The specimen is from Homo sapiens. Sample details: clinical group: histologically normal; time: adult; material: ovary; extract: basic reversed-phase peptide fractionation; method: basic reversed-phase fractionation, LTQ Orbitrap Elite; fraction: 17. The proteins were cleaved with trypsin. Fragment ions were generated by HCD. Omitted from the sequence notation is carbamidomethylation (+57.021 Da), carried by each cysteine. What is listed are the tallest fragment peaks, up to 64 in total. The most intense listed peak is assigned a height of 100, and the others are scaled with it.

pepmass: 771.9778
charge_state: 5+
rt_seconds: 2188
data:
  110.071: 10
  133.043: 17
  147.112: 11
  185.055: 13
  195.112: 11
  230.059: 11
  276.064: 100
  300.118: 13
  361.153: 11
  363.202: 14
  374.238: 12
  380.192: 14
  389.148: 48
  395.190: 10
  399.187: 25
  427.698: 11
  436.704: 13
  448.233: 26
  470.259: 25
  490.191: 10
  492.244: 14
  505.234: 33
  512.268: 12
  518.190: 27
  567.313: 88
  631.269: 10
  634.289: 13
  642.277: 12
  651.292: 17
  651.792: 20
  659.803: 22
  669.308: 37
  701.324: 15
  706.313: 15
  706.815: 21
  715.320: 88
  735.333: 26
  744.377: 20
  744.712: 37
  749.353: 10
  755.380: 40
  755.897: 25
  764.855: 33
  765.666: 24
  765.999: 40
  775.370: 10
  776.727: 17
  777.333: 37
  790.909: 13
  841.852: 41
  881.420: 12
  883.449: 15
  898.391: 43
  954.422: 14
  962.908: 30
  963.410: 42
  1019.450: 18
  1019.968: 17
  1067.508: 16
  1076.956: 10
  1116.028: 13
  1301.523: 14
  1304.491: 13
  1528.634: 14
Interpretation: ELHYGREESAEQVPPPAEAGQAPTGRPEHPAPPPEK
Confidence in the match: 0.90
Mods: none | Molecular formula: C168H255N49O56 | Monoisotopic mass: 3854.8612 Da | Mass error: -2.2 ppm | Matched intensity: 33% | Source protein: Zinc finger and BTB domain-containing protein 16 (ZBTB16, Q05516) | Location: 294-329 | Observed mass: 3854.853 Da | Residues whose order the peaks leave open: E1-H3, Y4-E11, P15-A19, G20-Q21, A22-A31, P33-E35
Assignments: 715.320 = b12^2; 567.313 = y5; 744.712 = y22^3 13C; 764.855 = b13^2; 470.259 = y4; 706.815 = b12-H2O^2 13C; 744.377 = y22^3; 651.792 = b11^2 13C; 776.727 = y23^3; 651.292 = b11^2; 706.313 = b12-H2O^2; 883.449 = y17^2; 492.244 = y9-H2O^2; 380.192 = b3; 363.202 = int PPPA; 790.909 = y15^2; 642.277 = b11-H2O^2; 147.112 = y1; 110.071 = imm H; 395.190 = int PPAE